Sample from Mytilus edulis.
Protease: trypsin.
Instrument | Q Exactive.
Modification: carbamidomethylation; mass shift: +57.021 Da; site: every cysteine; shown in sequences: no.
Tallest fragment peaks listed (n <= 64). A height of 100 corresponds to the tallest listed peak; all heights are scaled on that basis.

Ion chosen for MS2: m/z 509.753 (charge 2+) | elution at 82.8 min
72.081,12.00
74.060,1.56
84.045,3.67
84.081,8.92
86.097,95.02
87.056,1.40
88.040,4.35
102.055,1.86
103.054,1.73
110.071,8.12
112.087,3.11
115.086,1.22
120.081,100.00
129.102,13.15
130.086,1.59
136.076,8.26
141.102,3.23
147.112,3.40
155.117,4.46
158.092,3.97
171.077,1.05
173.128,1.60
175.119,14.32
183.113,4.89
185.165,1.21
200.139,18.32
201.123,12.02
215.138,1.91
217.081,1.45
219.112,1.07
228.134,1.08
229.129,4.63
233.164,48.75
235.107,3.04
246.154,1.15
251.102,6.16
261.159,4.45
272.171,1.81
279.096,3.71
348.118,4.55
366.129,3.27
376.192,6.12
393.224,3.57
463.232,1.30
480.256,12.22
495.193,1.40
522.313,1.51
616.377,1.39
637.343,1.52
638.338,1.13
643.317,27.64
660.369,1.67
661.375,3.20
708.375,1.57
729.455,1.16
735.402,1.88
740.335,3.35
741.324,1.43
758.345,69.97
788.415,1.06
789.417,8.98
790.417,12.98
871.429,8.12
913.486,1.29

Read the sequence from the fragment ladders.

Precursor m/z = 509.753, charge = 2+, neutral mass = 1017.491 Da.

y series | from C-terminus | start H2O + H+ (19.018):
y1 175.119: +156.101 = R
y2 246.154: +71.035 = A
y3 393.224: +147.070 = F
y4 480.256: +87.032 = S
y5 643.317: +163.061 = Y
y6 758.345: +115.028 = D
y7 871.429: +113.084 = L/I
Step from the final y ion to the whole peptide (MH+): 147.07 = F

Peptide match FIDYSFAR; calc. mass 1017.492 Da. Caveat: nothing in these steps tells L from I.

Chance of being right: 0.99
Explained peaks: 86.097 [imm(L/I)], 88.040 [imm(D)], 112.087 [imm(R-NH3)], 120.081 [imm(F)], 136.076 [imm(Y)], 158.092 [y1-NH3], 175.119 [y1], 219.112 [internal FA], 229.129 [y2-NH3], 233.164 [a2], 235.107 [internal SF], 246.154 [y2], 251.102 [internal YS], 261.159 [b2], 279.096 [internal DY], 348.118 [internal DYS-H2O], 366.129 [internal DYS], 393.224 [y3], 463.232 [y4-NH3], 480.256 [y4], 643.317 [y5], 740.335 [y6-H2O], 741.324 [y6-NH3], 758.345 [y6], 871.429 [y7]